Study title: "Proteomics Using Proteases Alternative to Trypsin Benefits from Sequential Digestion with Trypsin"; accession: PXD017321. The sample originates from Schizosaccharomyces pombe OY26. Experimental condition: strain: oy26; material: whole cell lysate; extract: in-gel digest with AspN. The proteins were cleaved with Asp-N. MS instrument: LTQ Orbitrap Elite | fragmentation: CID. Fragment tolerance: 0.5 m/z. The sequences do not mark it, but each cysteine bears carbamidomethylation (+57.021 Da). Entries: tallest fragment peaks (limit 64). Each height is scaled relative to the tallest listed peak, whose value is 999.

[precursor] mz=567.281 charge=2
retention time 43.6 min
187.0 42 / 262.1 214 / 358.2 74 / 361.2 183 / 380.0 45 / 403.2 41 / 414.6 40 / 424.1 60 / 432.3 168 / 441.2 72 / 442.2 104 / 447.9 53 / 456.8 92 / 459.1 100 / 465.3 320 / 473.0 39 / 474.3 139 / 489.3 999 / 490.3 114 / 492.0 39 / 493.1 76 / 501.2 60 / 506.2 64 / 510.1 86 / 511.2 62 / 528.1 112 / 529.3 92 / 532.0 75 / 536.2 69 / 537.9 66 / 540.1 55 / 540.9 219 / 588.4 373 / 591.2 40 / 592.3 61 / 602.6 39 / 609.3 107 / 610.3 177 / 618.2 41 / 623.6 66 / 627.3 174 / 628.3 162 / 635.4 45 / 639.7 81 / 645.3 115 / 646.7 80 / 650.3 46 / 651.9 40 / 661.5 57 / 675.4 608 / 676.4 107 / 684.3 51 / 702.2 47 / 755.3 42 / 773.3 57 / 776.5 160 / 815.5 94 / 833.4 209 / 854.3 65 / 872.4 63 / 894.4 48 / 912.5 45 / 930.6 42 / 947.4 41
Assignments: y2 (262.1); y3 (361.2); y4 (432.3); y5 (489.3); y6 (588.4); y7 (675.4); y8 (776.5); y9 (833.4); y10 (947.4); y10++ (474.3); y11++ (510.1); b2 (187.0); b4 (358.2); b5 (459.1); b7 (645.3); b9 (773.3); b10 (872.4); y9-H2O (815.5); y10-H2O++ (465.3); b5-H2O (441.2); b5-NH3 (442.2); b6-H2O (528.1); b7-H2O (627.3); b8-H2O (684.3); b9-H2O (755.3); b10-H2O (854.3); y5 isotope (490.3); y7 isotope (676.4)
Suggested sequence: DANGTSVGAVSR
Certainty: 99%
Other candidates: none close
PTMs: none; Elemental formula: C44H76N16O19; Theoretical neutral mass: 1132.5473 Da; Explained intensity: 66%; Protein: Bifunctional purine biosynthetic protein ADE1 (ade1, P20772); Position in protein: 586-597; Protein's organism: Schizosaccharomyces pombe; Measured neutral mass: 1132.547 Da; Residues whose order the peaks leave open: S11-R12